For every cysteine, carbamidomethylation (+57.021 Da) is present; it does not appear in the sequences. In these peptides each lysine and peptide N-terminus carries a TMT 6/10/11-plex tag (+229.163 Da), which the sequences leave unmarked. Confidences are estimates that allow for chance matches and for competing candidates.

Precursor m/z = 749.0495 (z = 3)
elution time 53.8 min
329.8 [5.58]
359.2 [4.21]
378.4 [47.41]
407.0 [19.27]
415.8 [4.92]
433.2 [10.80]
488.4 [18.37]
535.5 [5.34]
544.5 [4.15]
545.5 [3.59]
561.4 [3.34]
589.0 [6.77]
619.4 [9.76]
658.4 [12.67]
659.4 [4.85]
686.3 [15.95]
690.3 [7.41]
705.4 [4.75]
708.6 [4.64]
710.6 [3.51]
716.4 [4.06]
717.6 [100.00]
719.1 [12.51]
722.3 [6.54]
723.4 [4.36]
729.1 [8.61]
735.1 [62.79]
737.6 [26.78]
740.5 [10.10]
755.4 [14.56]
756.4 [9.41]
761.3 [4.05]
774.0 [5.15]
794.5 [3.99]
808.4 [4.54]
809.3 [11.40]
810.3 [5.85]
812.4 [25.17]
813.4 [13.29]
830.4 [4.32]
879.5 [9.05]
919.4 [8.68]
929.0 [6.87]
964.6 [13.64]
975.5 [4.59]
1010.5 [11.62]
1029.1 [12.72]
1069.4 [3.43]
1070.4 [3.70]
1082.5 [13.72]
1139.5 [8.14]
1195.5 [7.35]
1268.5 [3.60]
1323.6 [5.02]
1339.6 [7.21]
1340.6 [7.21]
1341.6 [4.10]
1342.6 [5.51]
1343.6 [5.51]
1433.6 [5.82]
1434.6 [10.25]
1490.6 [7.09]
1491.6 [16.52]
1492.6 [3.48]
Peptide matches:
#1 SYNQSPYSNYGPPQGK, probability 99%
PTMs: only the fixed ones; Theoretical neutral mass: 2244.1217 Da; Precursor mass error: +2.2 ppm; Intensity explained: 51%; Backbone bonds with an ion: 10 of 15; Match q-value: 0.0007; Species: Homo sapiens; Cleavage: one end was not made by the enzyme
Peaks accounted for: 717.6: b10++ | 378.4: y5++ | 812.4: y6 | 407.0: y6++ | 488.4: y7++ | 755.4: y5 | 813.4: y6 13C | 658.4: y4 | 719.1: y11++ | 809.3: b5 | 433.2: y2 | 1139.5: b8-NH3 | 1339.6: y10 | 1340.6: y10 13C | 1490.6: b11 | 589.0: y9++ | 722.3: b4 | 810.3: b5 13C | 1433.6: b10 | 329.8: y4++ | 659.4: y4 13C | 975.5: y7 | 359.2: y1-NH3 | 1069.4: b7 | 561.4: y3

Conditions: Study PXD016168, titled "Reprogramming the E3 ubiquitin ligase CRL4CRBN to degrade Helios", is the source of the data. The specimen is from Homo sapiens. The digesting enzyme was trypsin. The measurements used Orbitrap Fusion Lumos as the mass spectrometer and CID for fragmentation. Fragment m/z values are accurate only to about 0.5.